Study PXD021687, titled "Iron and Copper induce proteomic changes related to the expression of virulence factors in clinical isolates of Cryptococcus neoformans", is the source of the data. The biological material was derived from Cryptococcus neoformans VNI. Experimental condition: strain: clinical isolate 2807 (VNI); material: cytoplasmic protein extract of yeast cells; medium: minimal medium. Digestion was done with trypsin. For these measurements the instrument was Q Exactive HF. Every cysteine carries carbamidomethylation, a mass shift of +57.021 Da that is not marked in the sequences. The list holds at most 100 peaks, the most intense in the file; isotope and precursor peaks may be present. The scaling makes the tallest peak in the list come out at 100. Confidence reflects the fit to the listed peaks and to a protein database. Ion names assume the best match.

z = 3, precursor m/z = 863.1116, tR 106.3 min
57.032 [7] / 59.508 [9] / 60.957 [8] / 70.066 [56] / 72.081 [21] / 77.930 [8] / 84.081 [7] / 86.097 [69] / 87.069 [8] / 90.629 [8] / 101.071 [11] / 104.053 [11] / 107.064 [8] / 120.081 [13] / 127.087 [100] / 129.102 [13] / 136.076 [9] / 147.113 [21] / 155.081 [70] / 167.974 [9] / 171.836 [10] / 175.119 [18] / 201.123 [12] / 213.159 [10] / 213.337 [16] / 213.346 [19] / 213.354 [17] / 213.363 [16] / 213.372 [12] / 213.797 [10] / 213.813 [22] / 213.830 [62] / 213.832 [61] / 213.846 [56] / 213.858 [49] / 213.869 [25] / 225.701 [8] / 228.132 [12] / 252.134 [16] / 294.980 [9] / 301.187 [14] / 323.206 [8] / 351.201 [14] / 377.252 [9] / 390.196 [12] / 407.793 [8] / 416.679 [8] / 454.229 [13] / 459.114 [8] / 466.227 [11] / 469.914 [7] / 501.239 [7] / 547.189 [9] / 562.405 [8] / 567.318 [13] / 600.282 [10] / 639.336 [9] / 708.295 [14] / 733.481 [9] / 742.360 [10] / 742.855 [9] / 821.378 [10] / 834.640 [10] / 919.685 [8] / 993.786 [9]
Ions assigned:
70.066	imm(P)
72.081	imm(V)
84.081	imm(K-17)
86.097	imm(L/I)
101.071	imm(Q)
127.087	a2
129.102	y1-18
147.113	y1
155.081	b2
252.134	b3
323.206	a4
351.201	b4
390.196	y4
454.229	PNLE internal
466.227	b5
708.295	y7
821.378	y8
Proposed peptide: GPPVDSLAHVPNLELVQLCSAGADK
Certainty: fairly confident, 90%
Could also be: -
Chemical formula: C112H183N31O37S
Monoisotopic mass: 2586.3112 Da
Mass error: +0.7 ppm
Cleavages seen: 8 of 24
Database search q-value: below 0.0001
Source protein: Oxidoreductase (CNAG_04955, J9VL98)
Position in protein: 72-96
Protein's organism: Cryptococcus neoformans
Order not shown by the fragments: G1-P2, S6-Q17, C19-A21, G22-D24